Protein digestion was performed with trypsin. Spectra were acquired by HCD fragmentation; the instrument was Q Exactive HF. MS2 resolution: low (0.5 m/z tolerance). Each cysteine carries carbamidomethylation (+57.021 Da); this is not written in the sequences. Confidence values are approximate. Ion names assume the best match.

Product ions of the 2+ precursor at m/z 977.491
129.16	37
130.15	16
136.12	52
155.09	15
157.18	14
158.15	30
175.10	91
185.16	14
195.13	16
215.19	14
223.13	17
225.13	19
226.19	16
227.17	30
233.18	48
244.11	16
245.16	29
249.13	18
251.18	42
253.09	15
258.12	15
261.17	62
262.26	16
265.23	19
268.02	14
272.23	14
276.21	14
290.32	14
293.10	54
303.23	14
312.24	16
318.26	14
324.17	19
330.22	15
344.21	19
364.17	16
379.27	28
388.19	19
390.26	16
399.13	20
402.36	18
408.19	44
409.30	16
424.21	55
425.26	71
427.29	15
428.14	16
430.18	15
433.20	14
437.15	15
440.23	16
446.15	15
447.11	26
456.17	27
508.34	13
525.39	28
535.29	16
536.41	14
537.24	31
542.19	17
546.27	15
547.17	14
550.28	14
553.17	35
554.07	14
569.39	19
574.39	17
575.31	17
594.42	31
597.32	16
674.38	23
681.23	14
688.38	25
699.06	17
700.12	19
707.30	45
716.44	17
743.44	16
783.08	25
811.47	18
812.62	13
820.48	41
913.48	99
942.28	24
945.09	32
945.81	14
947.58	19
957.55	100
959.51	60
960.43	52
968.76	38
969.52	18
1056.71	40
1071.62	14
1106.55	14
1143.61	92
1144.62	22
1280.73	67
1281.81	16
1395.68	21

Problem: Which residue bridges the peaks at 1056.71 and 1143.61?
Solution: The residue mass of serine (S) is 87.03, which matches the gap of 86.90.

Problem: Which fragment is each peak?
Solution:
| m/z | ion |
|---|---|
| 158.15 | y1-NH3 |
| 175.10 | y1 |
| 303.23 | a3 |
| 430.18 | b4 or y4-NH3 |
| 447.11 | y4 |
| 542.19 | b5-NH3 |
| 594.42 | y5 |
| 674.38 | b6 |
| 707.30 | y6 |
| 811.47 | b7 |
| 820.48 | y7 |
| 913.48 | y16 2+ |
| 957.55 | y8 |
| 968.76 | p-H2O 2+ |
| 1056.71 | y9 |
| 1106.55 | a10 |
| 1143.61 | y10 |
| 1144.62 | y10 iso1 |
| 1280.73 | y11 |
| 1281.81 | y11 iso1 |
| 1395.68 | y12 |

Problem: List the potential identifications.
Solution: {"KSDVEDHSVHLLFSANR": "98%"}